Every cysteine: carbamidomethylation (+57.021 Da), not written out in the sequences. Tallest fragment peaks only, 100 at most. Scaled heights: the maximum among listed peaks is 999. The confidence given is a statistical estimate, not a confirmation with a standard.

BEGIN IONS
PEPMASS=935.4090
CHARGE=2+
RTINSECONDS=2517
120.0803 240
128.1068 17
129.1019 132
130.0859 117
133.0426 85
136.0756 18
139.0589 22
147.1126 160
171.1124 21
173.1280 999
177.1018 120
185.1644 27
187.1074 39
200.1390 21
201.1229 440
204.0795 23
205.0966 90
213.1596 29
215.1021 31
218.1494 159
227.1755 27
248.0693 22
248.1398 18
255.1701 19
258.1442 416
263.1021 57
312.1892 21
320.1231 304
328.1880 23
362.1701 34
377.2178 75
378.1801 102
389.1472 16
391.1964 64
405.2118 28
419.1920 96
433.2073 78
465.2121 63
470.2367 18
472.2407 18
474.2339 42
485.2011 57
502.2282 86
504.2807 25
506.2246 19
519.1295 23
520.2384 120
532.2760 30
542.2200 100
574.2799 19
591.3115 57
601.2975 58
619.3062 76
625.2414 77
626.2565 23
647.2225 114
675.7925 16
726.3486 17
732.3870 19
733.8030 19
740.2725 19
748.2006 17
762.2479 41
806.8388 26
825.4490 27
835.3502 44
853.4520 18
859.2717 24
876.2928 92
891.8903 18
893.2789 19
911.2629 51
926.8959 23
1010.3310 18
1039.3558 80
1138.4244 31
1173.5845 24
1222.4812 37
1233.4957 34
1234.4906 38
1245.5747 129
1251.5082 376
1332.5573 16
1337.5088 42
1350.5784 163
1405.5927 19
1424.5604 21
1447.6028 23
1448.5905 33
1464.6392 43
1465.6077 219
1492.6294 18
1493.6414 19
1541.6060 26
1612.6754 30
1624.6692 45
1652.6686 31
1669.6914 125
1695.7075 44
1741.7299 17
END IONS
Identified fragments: {"147.1126": "y1 +K", "218.1494": "y2 +A", "378.1801": "y3 +C", "465.2121": "y4 +S", "625.2414": "y5 +C", "762.2479": "y6 +D[Cation:Na]", "876.2928": "y7 +N", "1039.3558": "y8 +Y", "1138.4244": "y9 +V", "1251.5082": "y10 +I", "626.2565": "y10^2", "1350.5784": "y11 +V", "675.7925": "y11^2", "1465.6077": "y12 +D", "1612.6754": "y13 +F", "806.8388": "y13^2", "1669.6914": "y14 +G", "835.3502": "y14^2", "891.8903": "y15^2 +L", "201.1229": "b2 +SL", "258.1442": "b3 +G", "405.2118": "b4 +F", "520.2384": "b5 +D", "619.3062": "b6 +V", "732.3870": "b7 +I", "1245.5747": "b11", "1405.5927": "b12 +C", "1492.6294": "b13 +S", "1652.6686": "b14 +C", "129.1019": "y1-18", "130.0859": "y1-17", "200.1390": "y2-18", "859.2717": "y7-17", "1233.4957": "y10-18", "1234.4906": "y10-17", "1332.5573": "y11-18", "1447.6028": "y12-18", "502.2282": "b5-18", "601.2975": "b6-18", "173.1280": "a2", "377.2178": "a4", "591.3115": "a6", "1464.6392": "a13", "1624.6692": "a14", "926.8959": "parent-17^2", "171.1124": "int(LG)", "177.1018": "int(GF-28)", "185.1644": "int(VI-28)", "187.1074": "int(DV-28)", "205.0966": "int(GF)", "213.1596": "int(VI)", "215.1021": "int(DV)", "248.0693": "int(CS)", "263.1021": "int(FD)", "320.1231": "int(GFD)", "328.1880": "int(DVI)", "362.1701": "int(FDV)", "419.1920": "int(GFDV)", "433.2073": "int(LGFD)", "120.0803": "immonium F", "133.0426": "immonium C(cam)", "136.0756": "immonium Y", "1493.6414": "b13 M+1"}
Match: SLGFDVIVYNDCSCAK, carrying a sodium ion in place of a proton (+21.982 Da) at an undetermined site - high
Source protein: Caspase-7 (CASP7, P55210)
Taxon: Homo sapiens

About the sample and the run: In terms of species, the sample is from Homo sapiens. Digest: trypsin. Instrument: LTQ Orbitrap Velos; fragmentation: HCD.